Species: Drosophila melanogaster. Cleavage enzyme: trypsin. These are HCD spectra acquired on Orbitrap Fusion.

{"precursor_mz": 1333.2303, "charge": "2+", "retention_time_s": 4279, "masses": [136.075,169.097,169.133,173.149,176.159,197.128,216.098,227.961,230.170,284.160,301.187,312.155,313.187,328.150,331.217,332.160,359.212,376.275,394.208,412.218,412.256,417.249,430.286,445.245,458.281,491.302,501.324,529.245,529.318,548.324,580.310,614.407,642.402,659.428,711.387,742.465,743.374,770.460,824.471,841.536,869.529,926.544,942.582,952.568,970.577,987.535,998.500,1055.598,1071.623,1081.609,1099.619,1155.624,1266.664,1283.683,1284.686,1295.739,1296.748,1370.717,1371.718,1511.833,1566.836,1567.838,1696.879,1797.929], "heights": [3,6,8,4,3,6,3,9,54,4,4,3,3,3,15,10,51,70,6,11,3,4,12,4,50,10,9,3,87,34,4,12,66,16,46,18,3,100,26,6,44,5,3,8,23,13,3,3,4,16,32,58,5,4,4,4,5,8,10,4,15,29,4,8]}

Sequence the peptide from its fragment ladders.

Since the precursor at m/z 1333.2303 has charge 2+, its neutral mass is 2664.446 Da.

y-ion ladder, read starting at the C-terminus, from H2O plus a proton (19.018):
y1 376.275: +357.257 = K(+229.16)
y2 491.302: +115.027 = D
y3 548.324: +57.022 = G
y4 711.387: +163.063 = Y
y5 824.471: +113.084 = L/I
y6 987.535: +163.064 = Y
y8 1155.624: +168.089 = a gap, perhaps A + P
y9 1283.683: +128.059 = Q
y10 1370.717: +87.034 = S
y12 1566.836: +196.119 = a gap, perhaps P + V
From the last y ion to the whole peptide (MH+): 1098.62 = a stretch that the mass alone does not identify

Take a proton (1.007) as the start and read the b series from the N-terminus:
b1 359.212: +358.205 = E with the terminal +229.16
b2 458.281: +99.069 = V
b3 529.318: +71.037 = A
b4 642.402: +113.084 = L/I
b5 770.460: +128.058 = Q
b6 869.529: +99.069 = V
b7 970.577: +101.048 = T
b8 1099.619: +129.042 = E
b10 1295.739: +196.120 = a gap, perhaps P + V

What the steps support is [+229.1629]-EVALQVTE<196.120>SQ<168.089>YLYGDK[+229.1629]; they leave the rest open. Any L could be I.

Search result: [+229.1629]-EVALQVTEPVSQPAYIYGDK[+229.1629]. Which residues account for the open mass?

The gap of 196.120 is PV, calculated 196.121.
The gap of 168.089 is PA, calculated 168.090.
Peptide mass: 2664.442 Da (calculated).

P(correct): 99%
Interpreted peaks:
imm. Y 136.08
internal-PA 169.10
internal-PV-CO 169.13
internal-PV 197.13
internal-SQ 216.10
cleaved tag 230.17
internal-PVS 284.16
internal-ALQ 313.19
internal-TEP 328.15
a1 331.22
internal-PAY 332.16
b1 359.21
y1 376.28
internal-PVSQ 412.22
internal-VALQ 412.26
a2 430.29
internal-PAYI 445.25
b2 458.28
y2 491.30
a3 501.32
b3 529.32
y3 548.32
internal-PVSQPA 580.31
a4 614.41
b4 642.40
y4 711.39
a5 742.47
b5 770.46
y5 824.47
a6 841.54
b6 869.53
a7 942.58
b7-H2O 952.57
b7 970.58
y6 987.54
a8 1071.62
b8-H2O 1081.61
b8 1099.62
y8 1155.62
y9-NH3 1266.66
y9 1283.68
y9 M+1 1284.69
b10 1295.74
b10 M+1 1296.75
y10 1370.72
y10 M+1 1371.72
y12 1566.84
y12 M+1 1567.84